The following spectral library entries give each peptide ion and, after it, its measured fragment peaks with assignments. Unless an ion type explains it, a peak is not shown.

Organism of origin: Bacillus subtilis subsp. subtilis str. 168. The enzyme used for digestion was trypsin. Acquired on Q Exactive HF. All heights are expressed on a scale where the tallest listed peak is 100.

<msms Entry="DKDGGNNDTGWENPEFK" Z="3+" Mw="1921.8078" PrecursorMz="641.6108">
<peaks>
  <peak mz="120.08" intensity="21" ann="immonium F"/>
  <peak mz="129.10" intensity="100" ann="y1-H2O"/>
  <peak mz="130.09" intensity="9" ann="y1-NH3"/>
  <peak mz="147.11" intensity="28" ann="y1"/>
  <peak mz="159.09" intensity="51" ann="immonium W"/>
  <peak mz="226.12" intensity="10" ann="b2-H2O"/>
  <peak mz="227.10" intensity="17" ann="b2-NH3"/>
  <peak mz="244.11" intensity="11" ann="int GW"/>
  <peak mz="294.18" intensity="20" ann="y2"/>
  <peak mz="359.16" intensity="8" ann="b3"/>
  <peak mz="408.66" intensity="9" ann="b8++"/>
  <peak mz="459.18" intensity="10" ann="b9++"/>
  <peak mz="520.28" intensity="26" ann="y4"/>
  <peak mz="634.32" intensity="19" ann="y5"/>
  <peak mz="635.61" intensity="14" ann="p-H2O+++"/>
  <peak mz="763.36" intensity="28" ann="y6"/>
  <peak mz="949.44" intensity="8" ann="y7"/>
  <peak mz="974.38" intensity="8" ann="b10"/>
  <peak mz="1006.46" intensity="23" ann="y8"/>
  <peak mz="1107.51" intensity="9" ann="y9"/>
</peaks>
</msms>
Posterior probability: 0.99